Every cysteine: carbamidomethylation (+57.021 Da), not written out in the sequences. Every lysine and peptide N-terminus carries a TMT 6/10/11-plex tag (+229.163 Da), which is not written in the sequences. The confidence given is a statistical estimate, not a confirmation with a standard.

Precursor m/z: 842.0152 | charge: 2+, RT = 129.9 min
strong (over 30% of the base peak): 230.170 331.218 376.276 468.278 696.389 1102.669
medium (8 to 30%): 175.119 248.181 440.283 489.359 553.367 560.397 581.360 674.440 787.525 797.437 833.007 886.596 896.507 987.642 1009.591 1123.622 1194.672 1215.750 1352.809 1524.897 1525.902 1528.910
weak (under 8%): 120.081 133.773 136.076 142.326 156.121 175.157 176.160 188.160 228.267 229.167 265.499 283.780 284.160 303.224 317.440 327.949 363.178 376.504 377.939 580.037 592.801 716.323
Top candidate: THIDTVINALK [0.99]
PTMs: only the fixed ones | Formula: C70[13C]8H133N17[15N]2O21 | Matched intensity: 80% | Bond coverage: 10 of 10 | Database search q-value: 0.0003 | Organism: Homo sapiens | Observed mass: 1682.016 Da | Order not fixed by the main ion series: none
Peak identities:
m/z 230.170: cleaved tag
m/z 303.224: a1
m/z 331.218: b1
m/z 376.276: y1
m/z 440.283: a2
m/z 468.278: b2
m/z 489.359: y2
m/z 553.367: a3
m/z 560.397: y3
m/z 581.360: b3
m/z 674.440: y4
m/z 696.389: b4
m/z 787.525: y5
m/z 797.437: b5
m/z 833.007: p-H2O++
m/z 886.596: y6
m/z 896.507: b6
m/z 987.642: y7
m/z 1009.591: b7
m/z 1102.669: y8
m/z 1123.622: b8
m/z 1194.672: b9
m/z 1215.750: y9
m/z 1352.809: y10

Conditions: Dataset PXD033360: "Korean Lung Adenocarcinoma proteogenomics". Organism: Homo sapiens. Sample conditions: material: lung tissue; clinical group: never-smoker lung adenocarcinoma without EGFR or ALK alteration; extract: tryptic peptides, high-pH reversed-phase fraction, global proteome; fraction: 12. For digestion, trypsin was used. Data were collected with HCD fragmentation on Q Exactive.